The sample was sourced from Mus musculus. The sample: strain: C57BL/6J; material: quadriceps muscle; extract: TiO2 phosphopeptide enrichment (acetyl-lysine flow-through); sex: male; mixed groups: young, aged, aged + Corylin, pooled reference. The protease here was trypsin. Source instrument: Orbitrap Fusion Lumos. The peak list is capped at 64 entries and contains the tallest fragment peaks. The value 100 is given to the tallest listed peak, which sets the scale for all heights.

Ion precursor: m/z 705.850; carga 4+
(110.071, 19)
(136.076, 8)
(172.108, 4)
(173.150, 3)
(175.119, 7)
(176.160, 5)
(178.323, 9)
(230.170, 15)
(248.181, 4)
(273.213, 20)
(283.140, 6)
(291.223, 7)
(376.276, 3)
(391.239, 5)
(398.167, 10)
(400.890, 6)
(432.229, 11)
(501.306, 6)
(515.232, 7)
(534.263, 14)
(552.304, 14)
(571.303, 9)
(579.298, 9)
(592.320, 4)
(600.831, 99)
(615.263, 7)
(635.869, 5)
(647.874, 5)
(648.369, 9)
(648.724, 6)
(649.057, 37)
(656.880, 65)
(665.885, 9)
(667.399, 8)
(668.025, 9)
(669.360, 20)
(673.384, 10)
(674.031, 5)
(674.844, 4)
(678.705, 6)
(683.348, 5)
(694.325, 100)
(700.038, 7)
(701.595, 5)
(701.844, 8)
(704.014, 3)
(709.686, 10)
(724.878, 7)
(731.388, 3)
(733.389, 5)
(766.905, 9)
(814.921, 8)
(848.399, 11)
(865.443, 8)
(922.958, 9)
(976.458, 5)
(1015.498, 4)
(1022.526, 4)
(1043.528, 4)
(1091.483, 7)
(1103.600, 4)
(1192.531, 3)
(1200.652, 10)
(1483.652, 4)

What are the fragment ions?
y1 at 175.119 | y5 at 534.263 | y8 at 1103.600 | y8 2+ at 552.304 | y9 at 1200.652 | y9 2+ at 600.831 | y9 3+ at 400.890 | y10 2+ at 669.360 | y11 2+ at 733.389 | y12 2+ at 814.921 | y13 2+ at 865.443 | y14 2+ at 922.958 | y16 2+ at 1015.498 | y17 3+ at 709.686 | b2 at 432.229 | b3 at 579.298 | b4 at 694.325 | b6 at 848.399 | b7 at 976.458 | b8 at 1091.483 | b9 at 1192.531 | b11 at 1483.652 | y9-NH3 2+ at 592.320 | y11-NH3 2+ at 724.878 | p-NH3 4+ at 701.595 | PGQ internal at 283.140 | DPGQ internal at 398.167 | PPK(tmt)D internal at 667.399 | imm(H) at 110.071 | imm(Y) at 136.076 | whole tag at 230.170 | p-NH3 4+ 13C at 701.844

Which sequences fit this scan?
- (tmt)-SDFDPGQDTYQHPPK(tmt)DSSGQR - strong

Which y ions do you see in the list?
y1, y5, y8, y9, y10, y11, y12, y13, y14, y16 and y17.

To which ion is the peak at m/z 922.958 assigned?
mz=922.958; ion=y14 2+; description=the last 14 residues (DTYQHPPKDSSGQR), charge 2+